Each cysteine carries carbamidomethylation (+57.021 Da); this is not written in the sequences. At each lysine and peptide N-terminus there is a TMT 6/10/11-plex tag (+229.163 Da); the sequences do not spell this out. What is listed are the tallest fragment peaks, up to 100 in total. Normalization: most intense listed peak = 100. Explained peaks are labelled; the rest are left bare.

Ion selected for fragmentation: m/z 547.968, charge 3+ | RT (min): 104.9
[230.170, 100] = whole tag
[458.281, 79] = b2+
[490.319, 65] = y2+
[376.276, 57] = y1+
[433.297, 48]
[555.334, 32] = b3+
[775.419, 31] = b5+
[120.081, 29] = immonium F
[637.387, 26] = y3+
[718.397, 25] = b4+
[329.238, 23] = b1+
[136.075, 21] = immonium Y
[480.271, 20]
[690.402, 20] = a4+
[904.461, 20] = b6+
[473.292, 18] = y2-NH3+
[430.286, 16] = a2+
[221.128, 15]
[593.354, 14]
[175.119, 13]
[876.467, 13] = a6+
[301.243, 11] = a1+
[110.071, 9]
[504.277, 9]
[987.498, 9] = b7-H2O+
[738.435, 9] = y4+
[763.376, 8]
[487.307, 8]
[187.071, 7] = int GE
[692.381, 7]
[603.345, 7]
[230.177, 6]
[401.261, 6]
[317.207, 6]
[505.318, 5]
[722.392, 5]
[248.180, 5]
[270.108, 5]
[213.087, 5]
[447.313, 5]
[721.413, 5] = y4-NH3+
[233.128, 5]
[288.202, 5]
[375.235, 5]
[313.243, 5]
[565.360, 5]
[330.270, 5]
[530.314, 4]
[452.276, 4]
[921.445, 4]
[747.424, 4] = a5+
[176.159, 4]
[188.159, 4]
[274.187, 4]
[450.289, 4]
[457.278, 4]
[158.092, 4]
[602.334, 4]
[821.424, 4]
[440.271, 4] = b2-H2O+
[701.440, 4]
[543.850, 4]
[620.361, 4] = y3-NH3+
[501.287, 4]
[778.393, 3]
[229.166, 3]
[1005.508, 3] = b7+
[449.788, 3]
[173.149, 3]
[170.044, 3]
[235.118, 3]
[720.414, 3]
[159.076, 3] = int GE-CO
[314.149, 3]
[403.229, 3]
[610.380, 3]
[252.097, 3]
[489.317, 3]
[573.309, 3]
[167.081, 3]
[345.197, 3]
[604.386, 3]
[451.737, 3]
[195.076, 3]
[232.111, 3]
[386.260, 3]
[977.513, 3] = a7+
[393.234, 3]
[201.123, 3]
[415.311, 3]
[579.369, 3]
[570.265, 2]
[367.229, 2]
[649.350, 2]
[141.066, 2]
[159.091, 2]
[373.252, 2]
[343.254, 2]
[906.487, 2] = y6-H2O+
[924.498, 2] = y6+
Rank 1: VEPYGETFNK
Confidence: firm
Could also be: -
Mods: only the fixed ones
Molecular formula: C70[13C]8H118N14[15N]2O22
Cleavages seen: 9 of 9

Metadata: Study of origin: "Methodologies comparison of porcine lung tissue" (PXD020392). The sample comes from Sus scrofa domesticus. Experimental condition: material: lung tissue; tmt mix: control and hydrogen sulfide inhalation lung samples; fraction: fraction 4. enzyme=trypsin. MS2 spectra: HCD, acquired on Orbitrap Fusion Lumos.